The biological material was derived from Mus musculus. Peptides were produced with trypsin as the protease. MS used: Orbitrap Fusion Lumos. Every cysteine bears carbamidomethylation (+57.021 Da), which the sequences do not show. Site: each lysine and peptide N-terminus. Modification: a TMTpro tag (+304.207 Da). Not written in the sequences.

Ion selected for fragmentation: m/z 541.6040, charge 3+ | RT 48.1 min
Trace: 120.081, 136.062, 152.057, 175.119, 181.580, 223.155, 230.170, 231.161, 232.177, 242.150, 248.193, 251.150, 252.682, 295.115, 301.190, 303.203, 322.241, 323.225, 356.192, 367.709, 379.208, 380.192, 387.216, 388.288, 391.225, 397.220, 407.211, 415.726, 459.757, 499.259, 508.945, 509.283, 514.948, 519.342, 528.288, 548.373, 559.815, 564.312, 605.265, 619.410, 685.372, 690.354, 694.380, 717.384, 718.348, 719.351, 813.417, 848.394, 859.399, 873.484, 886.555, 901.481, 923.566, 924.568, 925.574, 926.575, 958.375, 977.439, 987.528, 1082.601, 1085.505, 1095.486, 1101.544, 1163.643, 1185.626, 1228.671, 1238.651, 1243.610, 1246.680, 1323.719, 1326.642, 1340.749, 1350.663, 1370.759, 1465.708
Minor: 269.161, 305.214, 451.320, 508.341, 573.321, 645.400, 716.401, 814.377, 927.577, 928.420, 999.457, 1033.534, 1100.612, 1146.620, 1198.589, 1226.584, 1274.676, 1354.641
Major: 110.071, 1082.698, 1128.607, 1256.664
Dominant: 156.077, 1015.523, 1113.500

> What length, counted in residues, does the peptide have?
A total of 12 residues.

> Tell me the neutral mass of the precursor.
Neutral mass = 3 × (m/z − 1.00728) = 1621.790 Da.

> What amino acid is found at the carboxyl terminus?
That is histidine (H).

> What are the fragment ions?
- y1, 156.077
- y2, 269.161
- y3, 397.220
- b1(2+), 231.161
- b4, 814.377
- b6, 928.420
- b7, 999.457
- b8, 1113.500
- b9, 1226.584
- b10, 1354.641
- y2-H2O, 251.150
- y3-H2O, 379.208
- y3-NH3, 380.192
- b3-H3PO4(2+), 301.190
- b4-H3PO4, 716.401
- b5-H3PO4(2+), 387.216
- b6-H3PO4(2+), 415.726
- b7-H3PO4, 901.481
- b8-H3PO4, 1015.523
- b8-H2O, 1095.486
- b9-H3PO4, 1128.607
- b10-H3PO4, 1256.664
- b11-H3PO4(2+), 685.372
- a8, 1085.505
- a9, 1198.589
- a10, 1326.642
- prec-H3PO4(3+), 508.945
- internal-IQ, 242.150
- internal-NIQ, 356.192
- imm(H), 110.071
- cleaved tag, 305.214
- prec-H3PO4(3+)+i, 509.283

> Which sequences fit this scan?
RAS(ph)DGGANIQLH [high]

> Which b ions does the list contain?
b1, b4, b6, b7, b8, b9 and b10.